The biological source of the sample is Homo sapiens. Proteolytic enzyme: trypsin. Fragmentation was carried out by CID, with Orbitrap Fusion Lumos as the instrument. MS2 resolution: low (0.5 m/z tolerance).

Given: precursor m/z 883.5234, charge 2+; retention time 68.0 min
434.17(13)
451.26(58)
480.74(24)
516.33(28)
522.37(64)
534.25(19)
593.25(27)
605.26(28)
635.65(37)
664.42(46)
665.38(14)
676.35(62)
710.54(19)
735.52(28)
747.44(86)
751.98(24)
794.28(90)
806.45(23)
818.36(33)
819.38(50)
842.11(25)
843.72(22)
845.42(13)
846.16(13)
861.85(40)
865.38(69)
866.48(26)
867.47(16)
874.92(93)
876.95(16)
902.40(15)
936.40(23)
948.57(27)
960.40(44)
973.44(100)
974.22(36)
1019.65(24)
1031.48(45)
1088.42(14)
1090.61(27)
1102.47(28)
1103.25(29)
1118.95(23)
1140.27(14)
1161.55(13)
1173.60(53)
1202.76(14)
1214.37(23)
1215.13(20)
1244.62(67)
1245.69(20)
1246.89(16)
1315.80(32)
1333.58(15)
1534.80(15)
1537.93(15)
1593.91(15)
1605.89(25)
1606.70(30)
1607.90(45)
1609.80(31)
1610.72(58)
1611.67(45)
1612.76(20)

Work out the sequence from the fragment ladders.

The 2+ precursor at m/z 883.5234 corresponds to a neutral mass of 1765.032 Da.

y ladder, read from the C-terminal end, beginning with water plus a proton (19.018):
y1 451.26: +432.24 = K(+304.21)
y2 522.37: +71.11 = A
y3 593.25: +70.88 = A
y4 664.42: +71.17 = A
y5 735.52: +71.10 = A
y6 806.45: +70.93 = A
y8 948.57: +142.12 = a gap consistent with A + A
y9 1019.65: +71.08 = A
y10 1090.61: +70.96 = A
y11 1161.55: +70.94 = A
From the last y ion to the whole peptide (MH+): 604.49 = a gap that fits H + Y, or N + W, after taking off the terminal +304.21 (order open)

We read the b series from the N-terminus, starting from a proton (1.007):
b(n) 534.25: +533.24 = a gap that fits D + N, or Q + T, after taking off the terminal +304.21 (order open)
b(n) 605.26: +71.01 = A
b(n) 676.35: +71.09 = A
b(n) 747.44: +71.09 = A
b(n) 818.36: +70.92 = A
b(n) 960.40: +142.04 = a gap consistent with A + A
b(n) 1031.48: +71.08 = A
b(n) 1102.47: +70.99 = A
b(n) 1173.60: +71.13 = A
b(n) 1244.62: +71.02 = A
b(n) 1315.80: +71.18 = A
The gap from the last b ion to the whole peptide (MH+, less water) is 432.23, which corresponds to K(+304.21)

What the steps support is <gap 533.24>AAAA<gap 142.04>AAAAAK[+304.2071]; they leave the rest open.

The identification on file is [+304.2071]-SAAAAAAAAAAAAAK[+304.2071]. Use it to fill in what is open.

[+304.2071]-SAA accounts for the 533.24 gap (calc. 533.313).
AA accounts for the 142.04 gap (calc. 142.074).
Total: 1765.034 Da calculated, 1765.032 Da from the precursor.

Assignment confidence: very strong, 99%
Annotated peaks: {"y1-NH3": 434.17, "y1": 451.26, "b3-H2O": 516.33, "y2": 522.37, "b3": 534.25, "y3": 593.25, "b4": 605.26, "y4": 664.42, "y4+i": 665.38, "b5": 676.35, "y5": 735.52, "b6": 747.44, "y6": 806.45, "b7": 818.36, "p-H2O^2": 874.92, "y8": 948.57, "b9": 960.40, "y9": 1019.65, "b10": 1031.48, "y10": 1090.61, "b11": 1102.47, "y11": 1161.55, "b12": 1173.60, "b13": 1244.62, "b13+i": 1245.69, "b14": 1315.80}